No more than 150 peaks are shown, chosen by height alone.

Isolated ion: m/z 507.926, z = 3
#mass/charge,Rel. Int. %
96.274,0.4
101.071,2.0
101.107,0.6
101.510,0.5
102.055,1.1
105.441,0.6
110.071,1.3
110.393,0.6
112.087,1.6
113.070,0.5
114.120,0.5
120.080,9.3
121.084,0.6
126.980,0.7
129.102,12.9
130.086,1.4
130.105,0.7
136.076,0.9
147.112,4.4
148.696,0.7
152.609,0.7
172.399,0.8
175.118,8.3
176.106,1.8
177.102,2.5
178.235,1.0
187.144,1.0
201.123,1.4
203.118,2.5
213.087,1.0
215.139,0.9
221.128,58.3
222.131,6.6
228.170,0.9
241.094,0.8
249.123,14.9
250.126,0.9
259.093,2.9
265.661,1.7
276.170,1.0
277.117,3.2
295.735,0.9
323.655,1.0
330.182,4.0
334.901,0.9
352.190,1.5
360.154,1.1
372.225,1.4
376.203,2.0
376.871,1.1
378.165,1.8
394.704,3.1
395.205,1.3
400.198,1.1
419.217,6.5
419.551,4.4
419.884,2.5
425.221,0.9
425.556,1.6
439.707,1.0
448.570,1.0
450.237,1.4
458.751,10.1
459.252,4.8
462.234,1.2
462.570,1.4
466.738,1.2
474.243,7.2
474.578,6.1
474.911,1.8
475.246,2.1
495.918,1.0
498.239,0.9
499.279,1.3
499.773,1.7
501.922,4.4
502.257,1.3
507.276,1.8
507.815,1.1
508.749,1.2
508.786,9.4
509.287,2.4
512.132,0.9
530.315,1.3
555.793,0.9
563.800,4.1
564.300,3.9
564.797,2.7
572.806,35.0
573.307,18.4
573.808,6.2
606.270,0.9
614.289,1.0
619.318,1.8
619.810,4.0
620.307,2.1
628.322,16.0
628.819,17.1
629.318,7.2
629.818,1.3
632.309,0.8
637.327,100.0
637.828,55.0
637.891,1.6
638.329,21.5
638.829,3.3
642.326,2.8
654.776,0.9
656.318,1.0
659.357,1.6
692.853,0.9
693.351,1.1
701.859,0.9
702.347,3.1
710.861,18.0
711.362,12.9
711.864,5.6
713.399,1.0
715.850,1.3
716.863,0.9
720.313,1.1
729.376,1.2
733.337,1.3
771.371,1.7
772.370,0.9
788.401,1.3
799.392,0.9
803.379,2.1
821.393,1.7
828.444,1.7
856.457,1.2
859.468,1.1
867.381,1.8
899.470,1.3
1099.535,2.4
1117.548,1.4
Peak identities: y1 +R 175.118; y4 +QAR 530.315; y4++ 265.661; y5 +E 659.357; y5++ 330.182; y6 +E 788.401; y6++ 394.704; y7++ +K 458.751; y9++ +EV 572.806; y10++ +E 637.327; y10+++ 425.221; y11++ +F 710.861; y11+++ 474.243; b2 +TF 249.123; b3 +E 378.165; b5 +EV 606.270; y5-NH3 642.326; y6-NH3 771.371; y7-NH3 899.470; y7-NH3++ 450.237; y8-H2O++ 499.279; y8-NH3++ 499.773; y9-H2O++ 563.800; y10-H2O++ 628.322; y10-NH3++ 628.819; y11-H2O++ 701.859; y11-NH3++ 702.347; b3-H2O 360.154; a2 221.128; parent-H2O+++ 501.922; int VK 228.170; int EE 259.093; int FE 277.117; Q immonium 101.071; K immonium 101.107; E immonium 102.055; R-NH3 immonium 112.087; F immonium 120.080; F immonium isotope 121.084; a2 isotope 222.131; b2 isotope 250.126; y6++ isotope 395.205; y7++ isotope 459.252; y11+++ isotope 474.578; y11+++ 2nd isotope 474.911; y11+++ 3rd isotope 475.246; parent-H2O+++ isotope 502.257; y9-H2O++ isotope 564.300; y9-H2O++ 2nd isotope 564.797; y9++ isotope 573.307; y9++ 2nd isotope 573.808; y10-NH3++ isotope 629.318; y10-NH3++ 2nd isotope 629.818; y10++ isotope 637.828; y10++ 2nd isotope 638.329; y10++ 3rd isotope 638.829; y11++ isotope 711.362; y11++ 2nd isotope 711.864; y6-NH3 isotope 772.370
Rank 1: TFEEVKEEQARR, probability 99%
PTMs: none; Formula: C64H104N20O23; Calculated mass: 1520.7583 Da; Bonds covered: 8 of 11; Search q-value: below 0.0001; Residues whose order the peaks leave open: E4-V5, Q9-R11

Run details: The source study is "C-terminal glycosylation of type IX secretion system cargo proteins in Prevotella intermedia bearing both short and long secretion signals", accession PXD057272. Sample organism: Prevotella intermedia ATCC 25611 = DSM 20706. Recorded for this sample: strain: ATCC 25611; medium: brain-heart infusion and tryptic soy broth with hemin, vitamin K and cysteine; time: 24 h growth. The peptides come from proteins digested with trypsin. These spectra were measured on Orbitrap Fusion Lumos.